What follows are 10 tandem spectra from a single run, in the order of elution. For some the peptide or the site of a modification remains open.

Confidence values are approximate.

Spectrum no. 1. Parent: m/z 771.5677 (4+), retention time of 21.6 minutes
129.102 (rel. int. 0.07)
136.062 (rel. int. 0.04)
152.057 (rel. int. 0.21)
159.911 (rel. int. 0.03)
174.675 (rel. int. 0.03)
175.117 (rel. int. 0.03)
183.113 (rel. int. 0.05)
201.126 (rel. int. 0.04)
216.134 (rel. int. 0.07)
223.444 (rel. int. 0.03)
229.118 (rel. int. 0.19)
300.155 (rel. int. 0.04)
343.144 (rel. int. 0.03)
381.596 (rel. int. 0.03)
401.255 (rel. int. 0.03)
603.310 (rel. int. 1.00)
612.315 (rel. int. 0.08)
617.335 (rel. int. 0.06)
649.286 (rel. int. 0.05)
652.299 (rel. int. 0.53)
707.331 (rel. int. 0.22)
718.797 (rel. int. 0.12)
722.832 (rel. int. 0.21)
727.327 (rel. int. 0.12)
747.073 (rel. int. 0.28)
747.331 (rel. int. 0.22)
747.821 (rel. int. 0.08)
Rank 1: IDASKNEEDEGHSNSS[+79.9663]PRHS[+79.9663]EAATAQR
Est. probability: 15%
Lower-ranked matches: IDAS[+79.9663]KNEEDEGHSNSS[+79.9663]PRHSEAATAQR [15%]; IDASKNEEDEGHS[+79.9663]NSS[+79.9663]PRHSEAATAQR [10%]; IDASKNEEDEGHSNS[+79.9663]S[+79.9663]PRHSEAATAQR [5%]
Same sequence; the site is what is uncertain.
Peak labels, assuming the first: 175.117 -> y1; 617.335 -> y6; 652.299 -> y11++; 229.118 -> b2; 300.155 -> b3; 603.310 -> y11-H3PO4++; 201.126 -> a2; 747.073 -> parent-H3PO4++++; 216.134 -> internal-SK

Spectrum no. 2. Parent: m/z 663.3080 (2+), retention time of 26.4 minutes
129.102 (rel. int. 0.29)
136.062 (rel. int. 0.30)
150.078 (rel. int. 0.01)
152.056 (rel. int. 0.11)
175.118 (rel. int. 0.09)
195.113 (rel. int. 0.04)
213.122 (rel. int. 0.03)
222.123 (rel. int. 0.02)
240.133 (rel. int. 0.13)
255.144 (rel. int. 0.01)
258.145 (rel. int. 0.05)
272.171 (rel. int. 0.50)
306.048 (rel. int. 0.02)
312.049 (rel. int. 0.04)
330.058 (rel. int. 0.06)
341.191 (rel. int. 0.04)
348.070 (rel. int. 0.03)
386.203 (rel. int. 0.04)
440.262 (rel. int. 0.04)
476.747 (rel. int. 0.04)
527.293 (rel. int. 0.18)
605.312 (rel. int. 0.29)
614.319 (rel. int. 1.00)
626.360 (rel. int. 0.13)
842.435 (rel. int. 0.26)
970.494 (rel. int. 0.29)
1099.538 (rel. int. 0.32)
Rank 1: KEQSEVSVS[+79.9663]PR
Est. probability: 99%
Lower-ranked matches: none in contention
Calculated monoisotopic mass: 1324.6024 Da | Precursor mass error: -0.7 ppm | Bond coverage: 4 of 10 | Residues the ladder does not order: K1-E2, S4-S9
Peak labels: 175.118 -> y1; 272.171 -> y2; 258.145 -> b2; 386.203 -> b3; 255.144 -> y2-NH3; 341.191 -> y3-H3PO4; 440.262 -> y4-H3PO4; 527.293 -> y5-H3PO4; 626.360 -> y6-H3PO4; 842.435 -> y8-H3PO4; 970.494 -> y9-H3PO4; 1099.538 -> y10-H3PO4; 240.133 -> b2-H2O; 614.319 -> parent-H3PO4++

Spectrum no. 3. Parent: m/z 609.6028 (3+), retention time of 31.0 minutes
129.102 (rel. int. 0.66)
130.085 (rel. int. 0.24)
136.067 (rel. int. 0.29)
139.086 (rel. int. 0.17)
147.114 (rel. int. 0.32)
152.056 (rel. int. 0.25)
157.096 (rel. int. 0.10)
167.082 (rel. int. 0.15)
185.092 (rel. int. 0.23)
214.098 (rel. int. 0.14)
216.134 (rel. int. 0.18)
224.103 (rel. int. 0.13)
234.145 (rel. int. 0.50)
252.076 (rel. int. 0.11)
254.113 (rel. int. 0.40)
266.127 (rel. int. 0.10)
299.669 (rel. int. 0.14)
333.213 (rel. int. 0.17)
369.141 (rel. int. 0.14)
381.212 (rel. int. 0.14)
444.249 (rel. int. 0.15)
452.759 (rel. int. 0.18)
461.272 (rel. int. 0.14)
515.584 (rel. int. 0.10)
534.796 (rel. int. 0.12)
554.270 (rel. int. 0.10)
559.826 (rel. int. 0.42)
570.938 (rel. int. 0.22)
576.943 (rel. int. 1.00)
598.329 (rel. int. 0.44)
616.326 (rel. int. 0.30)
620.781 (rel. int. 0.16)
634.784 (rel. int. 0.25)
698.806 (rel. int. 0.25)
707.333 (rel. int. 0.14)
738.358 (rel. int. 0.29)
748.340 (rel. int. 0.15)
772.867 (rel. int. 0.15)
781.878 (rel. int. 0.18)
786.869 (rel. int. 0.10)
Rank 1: S[+79.9663]PSDEYKDNLHQVSK
Est. probability: 55%
Lower-ranked matches: SPS[+79.9663]DEYKDNLHQVSK [40%]
Same sequence; the site is what is uncertain.
Peak labels, assuming the first: 147.114 -> y1; 234.145 -> y2; 333.213 -> y3; 461.272 -> y4; 598.329 -> y5; 299.669 -> y5++; 534.796 -> y9++; 616.326 -> y10++; 738.358 -> y12++; 781.878 -> y13++; 129.102 -> y1-H2O; 130.085 -> y1-NH3; 216.134 -> y2-H2O; 444.249 -> y4-NH3; 772.867 -> y13-H2O++; 167.082 -> b2-H3PO4; 254.113 -> b3-H3PO4; 369.141 -> b4-H3PO4; 634.784 -> b11-H3PO4++; 698.806 -> b12-H3PO4++; 748.340 -> b13-H3PO4++; 576.943 -> parent-H3PO4+++; 157.096 -> internal-PS-CO; 185.092 -> internal-PS; 266.127 -> internal-HQ

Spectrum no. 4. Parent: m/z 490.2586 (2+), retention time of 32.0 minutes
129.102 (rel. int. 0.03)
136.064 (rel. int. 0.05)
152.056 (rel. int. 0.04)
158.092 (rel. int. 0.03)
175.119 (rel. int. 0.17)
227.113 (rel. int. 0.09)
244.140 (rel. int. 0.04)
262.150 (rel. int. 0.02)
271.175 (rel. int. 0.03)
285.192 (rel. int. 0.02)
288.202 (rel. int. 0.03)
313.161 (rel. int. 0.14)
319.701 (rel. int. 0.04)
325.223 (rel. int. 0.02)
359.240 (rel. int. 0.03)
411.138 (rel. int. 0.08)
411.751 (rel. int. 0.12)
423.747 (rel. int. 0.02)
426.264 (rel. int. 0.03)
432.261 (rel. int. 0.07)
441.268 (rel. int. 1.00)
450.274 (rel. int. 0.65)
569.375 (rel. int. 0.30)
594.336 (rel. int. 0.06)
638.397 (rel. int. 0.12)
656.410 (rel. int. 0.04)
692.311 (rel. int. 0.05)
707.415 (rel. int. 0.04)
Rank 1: SRS[+79.9663]PLAIR
Est. probability: 99%
Lower-ranked matches: none in contention
Calculated monoisotopic mass: 978.5012 Da | Precursor mass error: +1.5 ppm | Bond coverage: 5 of 7 | Residues the ladder does not order: S1-R2, P4-L5
Peak labels: 175.119 -> y1; 288.202 -> y2; 359.240 -> y3; 569.375 -> y5; 285.192 -> y5++; 244.140 -> b2; 411.138 -> b3; 692.311 -> b6; 158.092 -> y1-NH3; 271.175 -> y2-NH3; 638.397 -> y6-H3PO4; 319.701 -> y6-H3PO4++; 227.113 -> b2-NH3; 313.161 -> b3-H3PO4; 262.150 -> b5-H3PO4++; 594.336 -> b6-H3PO4; 707.415 -> b7-H3PO4; 441.268 -> parent-H3PO4++

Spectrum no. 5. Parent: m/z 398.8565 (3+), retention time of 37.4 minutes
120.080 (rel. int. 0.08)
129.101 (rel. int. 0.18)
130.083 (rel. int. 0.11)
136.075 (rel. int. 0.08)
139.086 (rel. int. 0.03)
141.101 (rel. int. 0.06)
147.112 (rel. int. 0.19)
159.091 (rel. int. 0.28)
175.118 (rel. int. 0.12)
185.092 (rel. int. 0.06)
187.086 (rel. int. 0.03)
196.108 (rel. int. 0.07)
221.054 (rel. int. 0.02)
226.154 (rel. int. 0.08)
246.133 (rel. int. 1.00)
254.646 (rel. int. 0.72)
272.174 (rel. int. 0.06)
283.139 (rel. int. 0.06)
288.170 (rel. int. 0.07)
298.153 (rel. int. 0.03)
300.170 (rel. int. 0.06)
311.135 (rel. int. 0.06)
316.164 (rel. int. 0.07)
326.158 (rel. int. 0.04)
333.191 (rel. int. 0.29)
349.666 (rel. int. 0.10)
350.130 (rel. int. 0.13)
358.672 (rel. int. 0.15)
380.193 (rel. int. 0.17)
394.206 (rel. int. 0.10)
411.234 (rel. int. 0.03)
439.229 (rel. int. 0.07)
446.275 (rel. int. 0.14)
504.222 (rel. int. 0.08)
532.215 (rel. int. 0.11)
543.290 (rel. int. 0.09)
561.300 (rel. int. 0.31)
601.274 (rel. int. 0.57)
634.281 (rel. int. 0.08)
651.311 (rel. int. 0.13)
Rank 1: KPSGS[+79.9663]PDLWK
Est. probability: 80%
Lower-ranked matches: KPS[+79.9663]GSPDLWK [20%]
Same sequence; the site is what is uncertain.
Peak labels, assuming the first: 147.112 -> y1; 333.191 -> y2; 446.275 -> y3; 561.300 -> y4; 226.154 -> b2; 129.101 -> y1-H2O; 316.164 -> y2-NH3; 543.290 -> y4-H2O; 439.229 -> b5-H3PO4; 651.311 -> b7-H3PO4; 326.158 -> b7-H3PO4++; 159.091 -> W immonium

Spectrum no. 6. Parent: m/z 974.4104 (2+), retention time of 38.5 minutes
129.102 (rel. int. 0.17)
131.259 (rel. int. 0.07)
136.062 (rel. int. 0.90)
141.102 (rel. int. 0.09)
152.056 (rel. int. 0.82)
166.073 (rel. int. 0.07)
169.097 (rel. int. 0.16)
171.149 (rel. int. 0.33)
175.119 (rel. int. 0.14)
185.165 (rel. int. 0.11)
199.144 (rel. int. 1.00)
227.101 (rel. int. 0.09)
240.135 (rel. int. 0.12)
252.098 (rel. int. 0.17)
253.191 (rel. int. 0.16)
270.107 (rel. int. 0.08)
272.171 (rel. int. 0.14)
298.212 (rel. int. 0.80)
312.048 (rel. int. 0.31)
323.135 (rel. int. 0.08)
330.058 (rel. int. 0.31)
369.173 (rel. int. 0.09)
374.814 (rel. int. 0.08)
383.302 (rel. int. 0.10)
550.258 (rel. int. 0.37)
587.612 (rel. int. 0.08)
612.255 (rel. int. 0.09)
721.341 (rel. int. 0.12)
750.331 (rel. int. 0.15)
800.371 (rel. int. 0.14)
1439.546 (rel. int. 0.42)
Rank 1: VVVISSSEDS[+79.9663]DAENSSSR
Est. probability: 50%
Lower-ranked matches: VVVISSS[+79.9663]EDSDAENSSSR [20%]; VVVISS[+79.9663]SEDSDAENSSSR [15%]; VVVIS[+79.9663]SSEDSDAENSSSR [5%]
Same sequence; the site is what is uncertain.
Peak labels, assuming the first: 175.119 -> y1; 550.258 -> y5; 750.331 -> y7; 199.144 -> b2; 298.212 -> b3; 1439.546 -> y14-H3PO4; 171.149 -> a2

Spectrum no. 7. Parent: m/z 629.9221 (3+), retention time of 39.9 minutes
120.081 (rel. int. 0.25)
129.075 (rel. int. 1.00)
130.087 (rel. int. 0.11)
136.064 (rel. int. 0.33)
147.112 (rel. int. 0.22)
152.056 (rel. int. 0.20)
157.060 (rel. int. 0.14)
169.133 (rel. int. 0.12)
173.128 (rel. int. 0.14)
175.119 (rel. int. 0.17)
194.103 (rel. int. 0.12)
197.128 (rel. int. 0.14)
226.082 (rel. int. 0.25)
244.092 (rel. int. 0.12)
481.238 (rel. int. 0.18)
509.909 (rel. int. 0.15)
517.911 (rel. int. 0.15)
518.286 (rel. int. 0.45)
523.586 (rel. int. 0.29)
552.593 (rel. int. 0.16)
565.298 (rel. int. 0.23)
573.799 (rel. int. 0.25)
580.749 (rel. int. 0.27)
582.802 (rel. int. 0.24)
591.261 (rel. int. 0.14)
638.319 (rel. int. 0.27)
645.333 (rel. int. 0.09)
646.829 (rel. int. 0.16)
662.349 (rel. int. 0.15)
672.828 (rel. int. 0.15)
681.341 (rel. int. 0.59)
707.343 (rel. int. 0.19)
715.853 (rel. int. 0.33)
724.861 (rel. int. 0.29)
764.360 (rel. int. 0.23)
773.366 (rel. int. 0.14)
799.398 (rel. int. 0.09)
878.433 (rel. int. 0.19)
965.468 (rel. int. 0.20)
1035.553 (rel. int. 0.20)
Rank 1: S[+79.9663]SSSS[+79.9663]QESLNRPFSSK
Est. probability: 45%
Lower-ranked matches: SS[+79.9663]SSS[+79.9663]QESLNRPFSSK [40%]; SSS[+79.9663]SS[+79.9663]QESLNRPFSSK [5%]
Same sequence; the site is what is uncertain.
Peak labels, assuming the first: 147.112 -> y1; 565.298 -> y5; 1035.553 -> y9; 518.286 -> y9++; 582.802 -> y10++; 646.829 -> y11++; 130.087 -> y1-NH3; 573.799 -> y10-H2O++; 638.319 -> y11-NH3++; 681.341 -> y12-H3PO4++; 724.861 -> y13-H3PO4++; 157.060 -> b2-H3PO4; 244.092 -> b3-H3PO4; 120.081 -> F immonium

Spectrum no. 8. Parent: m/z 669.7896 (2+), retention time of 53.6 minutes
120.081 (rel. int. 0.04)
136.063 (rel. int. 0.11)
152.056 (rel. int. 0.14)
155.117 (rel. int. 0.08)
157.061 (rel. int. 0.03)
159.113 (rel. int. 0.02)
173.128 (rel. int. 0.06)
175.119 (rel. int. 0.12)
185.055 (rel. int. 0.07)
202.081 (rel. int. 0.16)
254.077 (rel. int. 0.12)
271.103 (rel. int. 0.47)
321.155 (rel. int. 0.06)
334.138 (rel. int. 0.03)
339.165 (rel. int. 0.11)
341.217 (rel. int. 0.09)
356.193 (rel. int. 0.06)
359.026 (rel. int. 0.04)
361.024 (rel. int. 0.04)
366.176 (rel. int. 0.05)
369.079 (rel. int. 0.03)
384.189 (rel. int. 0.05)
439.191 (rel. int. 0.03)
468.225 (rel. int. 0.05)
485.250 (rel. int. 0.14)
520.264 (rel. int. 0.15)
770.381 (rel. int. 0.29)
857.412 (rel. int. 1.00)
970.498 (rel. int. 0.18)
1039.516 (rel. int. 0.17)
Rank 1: SNS[+79.9663]ISVGEFYR
Est. probability: 99%
Lower-ranked matches: none in contention
Calculated monoisotopic mass: 1337.5653 Da | Precursor mass error: -0.5 ppm | Bond coverage: 6 of 10 | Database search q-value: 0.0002 | Residues the ladder does not order: S1-N2, V6-E8, F9-Y10
Peak labels: 175.119 -> y1; 485.250 -> y3; 770.381 -> y6; 857.412 -> y7; 970.498 -> y8; 202.081 -> b2; 369.079 -> b3; 321.155 -> y2-NH3; 468.225 -> y3-NH3; 1039.516 -> y9-H3PO4; 520.264 -> y9-H3PO4++; 185.055 -> b2-NH3; 271.103 -> b3-H3PO4; 384.189 -> b4-H3PO4; 334.138 -> internal-GEF; 120.081 -> F immonium

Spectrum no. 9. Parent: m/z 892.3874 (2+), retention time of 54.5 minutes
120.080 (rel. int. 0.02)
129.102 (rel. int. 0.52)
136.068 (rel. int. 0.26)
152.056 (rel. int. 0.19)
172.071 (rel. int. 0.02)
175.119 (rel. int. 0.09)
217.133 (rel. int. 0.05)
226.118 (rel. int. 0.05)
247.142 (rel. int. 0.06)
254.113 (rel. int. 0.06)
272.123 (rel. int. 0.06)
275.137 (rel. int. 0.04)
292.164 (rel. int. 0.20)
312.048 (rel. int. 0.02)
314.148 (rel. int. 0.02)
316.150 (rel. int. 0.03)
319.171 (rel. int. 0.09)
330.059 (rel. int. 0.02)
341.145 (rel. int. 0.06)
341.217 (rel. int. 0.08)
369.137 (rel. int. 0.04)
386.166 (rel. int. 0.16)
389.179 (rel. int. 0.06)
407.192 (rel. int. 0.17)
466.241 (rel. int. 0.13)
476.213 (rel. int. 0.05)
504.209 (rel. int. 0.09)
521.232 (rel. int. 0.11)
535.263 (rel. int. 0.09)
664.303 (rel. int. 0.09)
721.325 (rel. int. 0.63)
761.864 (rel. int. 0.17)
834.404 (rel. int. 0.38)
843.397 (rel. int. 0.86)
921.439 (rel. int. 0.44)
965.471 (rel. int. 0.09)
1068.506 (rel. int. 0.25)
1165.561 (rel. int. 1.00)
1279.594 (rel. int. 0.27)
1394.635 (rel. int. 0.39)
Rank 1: YKDNPFSLGES[+79.9663]FGSR
Est. probability: 99%
Lower-ranked matches: none in contention
Calculated monoisotopic mass: 1782.7614 Da | Precursor mass error: -0.7 ppm | Bond coverage: 7 of 14 | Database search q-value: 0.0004 | Residues the ladder does not order: Y1-K2, P5-L8, G9-S11, G13-S14
Peak labels: 175.119 -> y1; 319.171 -> y3; 466.241 -> y4; 292.164 -> b2; 407.192 -> b3; 521.232 -> b4; 965.471 -> b8; 535.263 -> y5-H3PO4; 664.303 -> y6-H3PO4; 721.325 -> y7-H3PO4; 834.404 -> y8-H3PO4; 921.439 -> y9-H3PO4; 1068.506 -> y10-H3PO4; 1165.561 -> y11-H3PO4; 1279.594 -> y12-H3PO4; 1394.635 -> y13-H3PO4; 761.864 -> y14-H3PO4++; 275.137 -> b2-NH3; 389.179 -> b3-H2O; 504.209 -> b4-NH3; 843.397 -> parent-H3PO4++; 120.080 -> F immonium

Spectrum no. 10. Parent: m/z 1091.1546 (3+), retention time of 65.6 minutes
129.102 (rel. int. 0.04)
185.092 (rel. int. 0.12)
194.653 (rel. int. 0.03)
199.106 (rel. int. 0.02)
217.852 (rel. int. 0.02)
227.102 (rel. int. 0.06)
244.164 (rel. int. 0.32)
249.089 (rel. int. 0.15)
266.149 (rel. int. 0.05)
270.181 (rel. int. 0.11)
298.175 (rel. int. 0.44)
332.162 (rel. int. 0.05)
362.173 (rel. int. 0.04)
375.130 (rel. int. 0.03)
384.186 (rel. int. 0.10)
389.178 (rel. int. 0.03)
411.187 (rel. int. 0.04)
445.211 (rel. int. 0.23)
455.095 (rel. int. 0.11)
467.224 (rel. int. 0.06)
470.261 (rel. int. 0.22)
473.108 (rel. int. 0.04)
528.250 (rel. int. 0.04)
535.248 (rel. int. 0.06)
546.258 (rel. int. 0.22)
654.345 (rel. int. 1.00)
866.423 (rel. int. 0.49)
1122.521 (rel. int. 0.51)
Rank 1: [+42.0106]-AALM[+15.9949]TPGTGAPPAPGDFSGEGS[+79.9663]QGLPDPSPEPK
Est. probability: 60%
Lower-ranked matches: [+42.0106]-AALM[+15.9949]TPGTGAPPAPGDFS[+79.9663]GEGSQGLPDPSPEPK [25%]
Same sequence; the site is what is uncertain.
Peak labels, assuming the first: 244.164 -> y2; 470.261 -> y4; 654.345 -> y6; 866.423 -> y8; 185.092 -> b2; 298.175 -> b3; 445.211 -> b4; 546.258 -> b5; 129.102 -> y1-H2O; 528.250 -> b5-H2O; 270.181 -> a3; 199.106 -> internal-TP; 227.102 -> internal-PE; 249.089 -> internal-M[+15.9949]T; 266.149 -> internal-APP; 332.162 -> internal-ALM[+15.9949]; 362.173 -> internal-LM[+15.9949]T; 384.186 -> internal-PGTGA; 411.187 -> internal-PSPE; 535.248 -> internal-PPAPGD

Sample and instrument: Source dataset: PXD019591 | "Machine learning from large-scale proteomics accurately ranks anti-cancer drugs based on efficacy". Source species: Homo sapiens. Recorded for this sample: material: cancer cell line. The peptides come from proteins digested with trypsin. Data were collected on Q Exactive Plus.